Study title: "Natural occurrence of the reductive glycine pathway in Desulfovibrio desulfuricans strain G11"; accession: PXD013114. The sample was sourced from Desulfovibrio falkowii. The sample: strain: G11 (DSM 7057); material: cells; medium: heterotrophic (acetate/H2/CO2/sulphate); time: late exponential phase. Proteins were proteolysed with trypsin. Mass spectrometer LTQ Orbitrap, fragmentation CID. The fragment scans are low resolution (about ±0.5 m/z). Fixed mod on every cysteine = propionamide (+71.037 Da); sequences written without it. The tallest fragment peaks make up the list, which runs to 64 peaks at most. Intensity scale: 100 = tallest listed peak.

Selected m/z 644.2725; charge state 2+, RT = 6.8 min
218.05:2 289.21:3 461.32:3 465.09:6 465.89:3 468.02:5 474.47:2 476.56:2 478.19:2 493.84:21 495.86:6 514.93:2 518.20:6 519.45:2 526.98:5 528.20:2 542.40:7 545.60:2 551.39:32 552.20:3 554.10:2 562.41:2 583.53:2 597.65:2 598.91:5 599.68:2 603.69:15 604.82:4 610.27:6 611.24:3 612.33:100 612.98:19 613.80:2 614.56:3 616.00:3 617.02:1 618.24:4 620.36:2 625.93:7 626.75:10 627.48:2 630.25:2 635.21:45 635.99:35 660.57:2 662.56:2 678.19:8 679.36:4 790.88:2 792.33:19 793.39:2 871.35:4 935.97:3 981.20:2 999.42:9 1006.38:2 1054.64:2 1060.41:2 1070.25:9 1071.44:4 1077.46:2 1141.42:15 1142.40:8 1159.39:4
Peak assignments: 635.21 [prec-H2O++]; 551.39 [y11++]; 493.84 [y10++]; 792.33 [y8+]; 1141.42 [b12+]; 1070.25 [b11+]; 999.42 [b10+]; 678.19 [y7+]; 1142.40 [b12+ isotope]; 610.27 [b6+]; 468.02 [a5+]; 1071.44 [b11+ isotope]; 679.36 [y7+ isotope]; 871.35 [b8+]; 289.21 [y3+]; 611.24 [b6+ isotope]; 218.05 [y2+]; 981.20 [b10-H2O+]; 793.39 [y8+ isotope]
Top candidate: GEDGHNM(ox)NGAAAK, very strong
Formula: C49H78N18O21S
Precursor error: -0.4 ppm
Explained intensity: 41%
Bonds covered: 8 of 12
Protein: Adenylyl-sulfate reductase subunit alpha (aprA, A0ABQ0E4A1)
Position in protein: 129-141
Precursor neutral mass: 1286.530 Da
Stretches of unproven order: G1-E2, G4-H5, M7-N8, G9-A10